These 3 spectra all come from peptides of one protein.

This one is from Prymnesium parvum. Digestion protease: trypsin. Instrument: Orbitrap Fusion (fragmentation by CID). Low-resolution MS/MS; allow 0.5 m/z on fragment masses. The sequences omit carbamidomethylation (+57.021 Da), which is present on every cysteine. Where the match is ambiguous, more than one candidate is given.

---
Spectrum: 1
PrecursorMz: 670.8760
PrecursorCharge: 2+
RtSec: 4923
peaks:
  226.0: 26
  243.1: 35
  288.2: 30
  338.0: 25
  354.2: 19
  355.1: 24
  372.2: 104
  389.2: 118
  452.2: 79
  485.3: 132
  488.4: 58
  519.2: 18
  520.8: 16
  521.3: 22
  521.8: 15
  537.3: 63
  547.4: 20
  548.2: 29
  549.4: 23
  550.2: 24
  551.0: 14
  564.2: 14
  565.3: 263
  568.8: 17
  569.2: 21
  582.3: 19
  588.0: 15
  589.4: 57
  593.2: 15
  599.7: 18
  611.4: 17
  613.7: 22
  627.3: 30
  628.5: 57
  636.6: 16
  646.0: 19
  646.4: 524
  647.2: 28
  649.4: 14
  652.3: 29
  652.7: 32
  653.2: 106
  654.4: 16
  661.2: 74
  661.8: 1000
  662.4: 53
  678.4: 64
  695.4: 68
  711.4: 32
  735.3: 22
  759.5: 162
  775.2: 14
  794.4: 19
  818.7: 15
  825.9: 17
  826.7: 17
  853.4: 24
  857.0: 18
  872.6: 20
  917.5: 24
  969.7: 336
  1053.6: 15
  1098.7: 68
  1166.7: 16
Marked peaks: 288.2: y2 +LR, 389.2: y3 +T, 488.4: y4 +V, 589.4: y5 +T, 646.4: y6 +G, 759.5: y7 +L, 872.6: y8 +L, 969.7: y9 +P, 485.3: y9^2, 1098.7: y10 +E, 243.1: b2 +QN, 372.2: b3 +E, 695.4: b6 +PLL, 853.4: b8 +GT, 1053.6: b10 +VT, 1166.7: b11 +L, 628.5: y6-18, 226.0: b2-17, 355.1: b3-17, 452.2: b4-17, 565.3: b5-17, 678.4: b6-17, 735.3: b7-17, 661.8: precursor-18^2
Call: QNEPLLGTVTLR
P(correct): 0.99

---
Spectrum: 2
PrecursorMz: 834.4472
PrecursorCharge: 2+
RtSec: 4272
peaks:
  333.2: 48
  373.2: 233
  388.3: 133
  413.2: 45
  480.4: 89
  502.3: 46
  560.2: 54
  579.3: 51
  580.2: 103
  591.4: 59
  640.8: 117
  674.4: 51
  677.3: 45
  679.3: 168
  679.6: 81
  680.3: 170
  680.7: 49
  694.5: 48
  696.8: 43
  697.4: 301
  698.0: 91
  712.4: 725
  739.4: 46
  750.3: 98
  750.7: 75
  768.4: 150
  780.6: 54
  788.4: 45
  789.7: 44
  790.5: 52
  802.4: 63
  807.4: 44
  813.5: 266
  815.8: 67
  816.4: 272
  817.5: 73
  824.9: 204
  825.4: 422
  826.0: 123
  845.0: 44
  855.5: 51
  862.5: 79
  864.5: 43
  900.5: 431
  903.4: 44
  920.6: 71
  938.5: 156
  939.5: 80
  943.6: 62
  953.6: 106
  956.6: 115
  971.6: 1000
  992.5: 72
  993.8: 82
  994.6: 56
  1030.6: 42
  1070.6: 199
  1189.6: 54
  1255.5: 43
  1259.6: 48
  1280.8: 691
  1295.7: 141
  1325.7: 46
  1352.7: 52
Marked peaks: 373.2: y3 +TPR, 502.3: y4 +E, 712.4: y6 +PL, 813.5: y7 +T, 900.5: y8 +S, 971.6: y9 +A, 1070.6: y10 +V, 1280.8: y12 +PL, 640.8: y12^2, 388.3: b4, 697.4: b7 +PLV, 768.4: b8 +A, 855.5: b9 +S, 956.6: b10 +T, 1295.7: b13 +PLE, 953.6: y9-18, 580.2: b6-18, 679.3: b7-18, 680.3: b7-17, 938.5: b10-18, 825.4: precursor-18^2
Call: ATNTPLVASTPLETPR
P(correct): 0.99

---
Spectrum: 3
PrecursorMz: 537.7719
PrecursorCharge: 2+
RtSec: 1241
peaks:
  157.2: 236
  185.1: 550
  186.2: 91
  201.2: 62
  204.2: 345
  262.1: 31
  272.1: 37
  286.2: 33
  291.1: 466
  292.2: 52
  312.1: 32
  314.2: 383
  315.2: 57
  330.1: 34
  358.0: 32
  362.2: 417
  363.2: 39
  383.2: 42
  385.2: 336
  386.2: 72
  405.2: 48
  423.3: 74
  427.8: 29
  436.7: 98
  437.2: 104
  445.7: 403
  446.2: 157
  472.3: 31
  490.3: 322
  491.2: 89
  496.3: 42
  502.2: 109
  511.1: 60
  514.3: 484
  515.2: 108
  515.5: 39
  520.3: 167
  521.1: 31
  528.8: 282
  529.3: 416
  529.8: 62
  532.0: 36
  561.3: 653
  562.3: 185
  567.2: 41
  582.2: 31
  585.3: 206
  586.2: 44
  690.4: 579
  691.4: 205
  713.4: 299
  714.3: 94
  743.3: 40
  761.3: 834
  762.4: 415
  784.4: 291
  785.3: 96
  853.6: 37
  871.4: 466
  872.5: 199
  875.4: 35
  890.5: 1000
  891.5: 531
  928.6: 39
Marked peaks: 204.2: y2 +GK, 291.1: y3 +S, 362.2: y4 +A, 490.3: y5 +Q, 561.3: y6 +A, 690.4: y7 +E, 761.3: y8 +A, 890.5: y9 +E, 445.7: y9^2, 502.2: y10^2 +L, 185.1: b2 +AL, 314.2: b3 +E, 385.2: b4 +A, 514.3: b5 +E, 585.3: b6 +A, 713.4: b7 +Q, 784.4: b8 +A, 871.4: b9 +S, 928.6: b10 +G, 472.3: y5-18, 743.3: y8-18, 436.7: y9-18^2, 496.3: b5-18, 567.2: b6-18, 853.6: b9-18, 157.2: a2, 286.2: a3, 528.8: precursor-18^2, 363.2: y4 isotope, 386.2: b4 isotope, 491.2: y5 isotope, 515.2: b5 isotope, 562.3: y6 isotope, 586.2: b6 isotope, 691.4: y7 isotope, 714.3: b7 isotope, 762.4: y8 isotope, 785.3: b8 isotope, 891.5: y9 isotope
Call: ALEAEAQASGK
P(correct): 0.99

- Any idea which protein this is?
  glycine--tRNA ligase (AB1Y20_018884, A0AB34JPR1).

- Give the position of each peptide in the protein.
  ATNTPLVASTPLETPR (371-386), ALEAEAQASGK (426-436), QNEPLLGTVTLR (601-612).

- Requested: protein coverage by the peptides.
  The covered part amounts to 39 of 704 residues (6%).